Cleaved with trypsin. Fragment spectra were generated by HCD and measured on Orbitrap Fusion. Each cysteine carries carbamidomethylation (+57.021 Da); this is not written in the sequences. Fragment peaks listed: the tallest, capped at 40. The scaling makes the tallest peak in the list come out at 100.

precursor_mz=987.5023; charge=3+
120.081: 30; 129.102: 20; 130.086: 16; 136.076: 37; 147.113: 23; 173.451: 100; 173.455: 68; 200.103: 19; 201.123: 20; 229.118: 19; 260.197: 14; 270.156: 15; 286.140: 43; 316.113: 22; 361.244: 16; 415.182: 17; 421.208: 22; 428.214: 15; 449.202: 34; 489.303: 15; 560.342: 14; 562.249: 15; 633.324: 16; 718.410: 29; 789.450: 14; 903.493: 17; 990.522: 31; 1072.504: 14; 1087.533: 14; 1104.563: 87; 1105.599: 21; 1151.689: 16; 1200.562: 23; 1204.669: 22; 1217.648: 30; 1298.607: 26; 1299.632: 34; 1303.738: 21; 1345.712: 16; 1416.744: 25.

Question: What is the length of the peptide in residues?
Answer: Its length is 28 residues.

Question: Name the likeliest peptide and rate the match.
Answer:
1. DLGYIAMTYGNVFVAQINSNASAAQTIK 0.99

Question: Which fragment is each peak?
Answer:
imm. F	120.08
y1-H2O	129.10
y1-NH3	130.09
imm. Y	136.08
y1	147.11
AQ internal	200.10
a2	201.12
b2	229.12
y2	260.20
b3	286.14
y3	361.24
a4	421.21
b4	449.20
y4	489.30
y5	560.34
b6	633.32
y7	718.41
y8	789.45
y9	903.49
y10	990.52
y11-NH3	1087.53
y11	1104.56
y12	1217.65
b12	1298.61
y13	1345.71
y14	1416.74

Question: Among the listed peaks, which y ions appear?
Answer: y1, y2, y3, y4, y5, y7, y8, y9, y10, y11, y12, y13 and y14.